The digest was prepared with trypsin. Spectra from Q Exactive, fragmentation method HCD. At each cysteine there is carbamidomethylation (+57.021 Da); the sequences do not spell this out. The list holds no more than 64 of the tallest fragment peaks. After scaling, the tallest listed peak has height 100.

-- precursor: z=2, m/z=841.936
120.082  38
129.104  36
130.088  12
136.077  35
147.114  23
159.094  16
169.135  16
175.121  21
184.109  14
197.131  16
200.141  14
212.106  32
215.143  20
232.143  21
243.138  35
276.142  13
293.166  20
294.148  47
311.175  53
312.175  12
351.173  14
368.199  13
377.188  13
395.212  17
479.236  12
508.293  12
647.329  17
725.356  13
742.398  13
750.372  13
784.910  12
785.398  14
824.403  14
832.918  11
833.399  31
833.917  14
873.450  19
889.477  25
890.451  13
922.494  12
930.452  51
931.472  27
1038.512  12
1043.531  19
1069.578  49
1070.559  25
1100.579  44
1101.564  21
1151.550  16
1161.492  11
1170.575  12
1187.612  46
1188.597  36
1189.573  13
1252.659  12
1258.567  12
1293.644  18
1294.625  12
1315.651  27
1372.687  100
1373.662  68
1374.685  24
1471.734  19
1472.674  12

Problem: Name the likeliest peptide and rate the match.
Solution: NPVGQSGLGMAYLYGR [very strong, 99%]

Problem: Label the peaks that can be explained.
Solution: 136.077 = immonium Y; 175.121 = y1; 184.109 = a2; 212.106 = b2; 232.143 = y2; 293.166 = b3-H2O; 294.148 = b3-NH3; 311.175 = b3; 351.173 = b4-NH3; 368.199 = b4; 395.212 = y3; 479.236 = b5-NH3; 508.293 = y4; 725.356 = y6-NH3; 742.398 = y6; 784.910 = y15^2; 832.918 = prec-H2O^2; 833.399 = prec-NH3^2; 873.450 = y7; 930.452 = y8; 1043.531 = y9; 1100.579 = y10; 1170.575 = y11-NH3; 1187.612 = y11; 1315.651 = y12; 1372.687 = y13; 1471.734 = y14

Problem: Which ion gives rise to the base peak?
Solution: Identity of m/z 1372.687: y13 - the last 13 residues (GQSGLGMAYLYGR), charge 1+.

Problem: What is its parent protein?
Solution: Protein sel-1 homolog 1 (SEL1L, Q9UBV2), residues 446 to 461.

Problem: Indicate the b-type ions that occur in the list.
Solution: b2, b3 and b4.

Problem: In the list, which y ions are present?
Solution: y1, y2, y3, y4, y6, y7, y8, y9, y10, y11, y12, y13, y14 and y15.